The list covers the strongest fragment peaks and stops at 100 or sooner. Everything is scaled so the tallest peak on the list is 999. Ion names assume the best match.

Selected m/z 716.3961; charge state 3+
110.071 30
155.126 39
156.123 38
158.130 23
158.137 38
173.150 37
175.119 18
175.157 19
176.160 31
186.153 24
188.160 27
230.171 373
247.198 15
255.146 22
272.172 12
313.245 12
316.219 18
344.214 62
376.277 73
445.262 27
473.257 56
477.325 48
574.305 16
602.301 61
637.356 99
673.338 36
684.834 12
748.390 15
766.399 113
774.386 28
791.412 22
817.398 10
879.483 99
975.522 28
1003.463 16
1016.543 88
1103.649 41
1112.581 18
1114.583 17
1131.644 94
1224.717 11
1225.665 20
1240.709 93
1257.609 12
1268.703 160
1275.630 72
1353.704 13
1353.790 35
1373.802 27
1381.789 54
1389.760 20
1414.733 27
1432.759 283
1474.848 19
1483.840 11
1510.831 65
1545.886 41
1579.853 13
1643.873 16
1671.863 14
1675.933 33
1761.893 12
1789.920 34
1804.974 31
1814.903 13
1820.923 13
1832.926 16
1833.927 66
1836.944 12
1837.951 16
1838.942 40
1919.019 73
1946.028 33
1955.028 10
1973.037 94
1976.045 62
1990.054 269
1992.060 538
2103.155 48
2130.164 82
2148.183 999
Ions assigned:
110.071 Imm-H
230.171 intact tag
316.219 a1
344.214 b1
376.277 y1
445.262 a2
473.257 b2
477.325 y2
574.305 a3
602.301 b3
637.356 y3
673.338 b4
748.390 y4-H2O
766.399 y4
774.386 b5
879.483 y5
1016.543 y6
1103.649 a6
1131.644 b6
1240.709 a7
1268.703 b7
1353.790 a8
1373.802 y7
1381.789 b8
1474.848 y8
1510.831 b9
1545.886 y9
Leading candidate: [TMT6plex]-NEEATK[TMT6plex]HLEC[Carbamidomethyl]TK[TMT6plex]
Estimated confidence: confident
Elemental formula: C83[13C]12H158N21[15N]3O29S | Calculated mass: 2146.1661 Da | Intensity explained: 35% | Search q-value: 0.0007 | Protein: RNA-binding protein FXR1 (FXR1, P51114) | Location: 202-213

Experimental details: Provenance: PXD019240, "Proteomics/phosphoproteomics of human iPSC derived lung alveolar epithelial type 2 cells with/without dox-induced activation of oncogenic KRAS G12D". Taxonomy: Homo sapiens. Sample details: strain: iPSC line with NKX2-1 GFP and SFTPC tdTomato reporters; material: iPSC-derived alveolar epithelial type 2 cells; genotype: doxycycline-inducible KRAS G12D in AAVS1; extract: whole proteome; tmt mix: doxycycline vs vehicle. Proteins were digested with trypsin. MS instrument: Q Exactive HF-X. Charge deconvolution was applied to those fragments whose charge was readable.